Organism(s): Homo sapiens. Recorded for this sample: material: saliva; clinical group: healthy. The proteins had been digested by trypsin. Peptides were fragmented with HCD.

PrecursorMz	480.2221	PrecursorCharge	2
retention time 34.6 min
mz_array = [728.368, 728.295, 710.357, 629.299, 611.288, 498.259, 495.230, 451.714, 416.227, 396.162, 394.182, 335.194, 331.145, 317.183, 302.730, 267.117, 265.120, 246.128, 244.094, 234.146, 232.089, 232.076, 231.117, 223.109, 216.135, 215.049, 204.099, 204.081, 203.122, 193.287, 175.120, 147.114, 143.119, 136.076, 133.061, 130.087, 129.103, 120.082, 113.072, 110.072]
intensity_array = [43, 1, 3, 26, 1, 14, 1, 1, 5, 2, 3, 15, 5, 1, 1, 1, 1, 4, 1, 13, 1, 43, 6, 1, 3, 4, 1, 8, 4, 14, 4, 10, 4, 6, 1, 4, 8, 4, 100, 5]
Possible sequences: {"(+43.01)-GMVMYTSK": "99%"}
Mods: carbamylation on the N-terminus
Formula: C40H66N10O13S2
Theoretical neutral mass: 958.4252 Da
Precursor mass error: +4.6 ppm
Species: Homo sapiens
Order not fixed by the main ion series: G1-M2
Ions assigned:
mz,ion
129.103,y1-H2O
130.087,y1-NH3
136.076,imm. Y
147.114,y1
203.122,internal MV-CO
204.081,a2
216.135,y2-H2O
231.117,internal MV
232.076,b2
234.146,y2
265.120,internal YT
317.183,y3-H2O
331.145,b3
335.194,y3
394.182,internal VMY
396.162,internal MYT
495.230,internal VMYT
498.259,y4
611.288,y5-H2O
629.299,y5
710.357,y6-H2O
728.368,y6